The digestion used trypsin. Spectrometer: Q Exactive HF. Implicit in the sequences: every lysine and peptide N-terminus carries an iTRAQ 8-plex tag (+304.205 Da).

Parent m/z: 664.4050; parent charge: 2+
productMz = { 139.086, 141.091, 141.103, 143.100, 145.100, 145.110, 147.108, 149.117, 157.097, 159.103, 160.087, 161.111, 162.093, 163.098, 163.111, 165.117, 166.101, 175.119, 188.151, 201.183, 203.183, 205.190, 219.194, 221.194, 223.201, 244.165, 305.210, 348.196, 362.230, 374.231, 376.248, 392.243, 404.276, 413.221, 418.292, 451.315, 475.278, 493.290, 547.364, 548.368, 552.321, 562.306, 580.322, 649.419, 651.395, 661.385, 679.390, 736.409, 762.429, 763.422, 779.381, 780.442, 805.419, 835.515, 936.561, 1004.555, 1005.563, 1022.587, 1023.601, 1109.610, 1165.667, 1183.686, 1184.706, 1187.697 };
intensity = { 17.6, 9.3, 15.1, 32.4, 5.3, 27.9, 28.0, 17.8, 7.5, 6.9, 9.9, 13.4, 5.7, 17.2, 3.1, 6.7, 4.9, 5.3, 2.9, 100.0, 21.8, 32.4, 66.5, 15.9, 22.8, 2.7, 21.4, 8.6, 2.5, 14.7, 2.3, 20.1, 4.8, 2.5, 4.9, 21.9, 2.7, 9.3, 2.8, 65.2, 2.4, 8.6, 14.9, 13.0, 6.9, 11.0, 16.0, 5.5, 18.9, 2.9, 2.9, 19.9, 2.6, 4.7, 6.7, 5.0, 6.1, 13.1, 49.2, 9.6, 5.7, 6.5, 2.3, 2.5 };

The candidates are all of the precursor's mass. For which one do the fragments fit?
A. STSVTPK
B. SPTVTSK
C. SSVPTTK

A, that is, STSVTPK. Number of matched b and y ions: 10 for A, 3 for B and 3 for C.

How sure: confident
Assigned peaks: 305.210: whole tag; 392.243: b1; 451.315: y1; 475.278: b2-H2O; 493.290: b2; 548.368: y2; 562.306: b3-H2O; 580.322: b3; 649.419: y3; 651.395: a4; 661.385: b4-H2O; 679.390: b4; 762.429: b5-H2O; 780.442: b5; 835.515: y5; 936.561: y6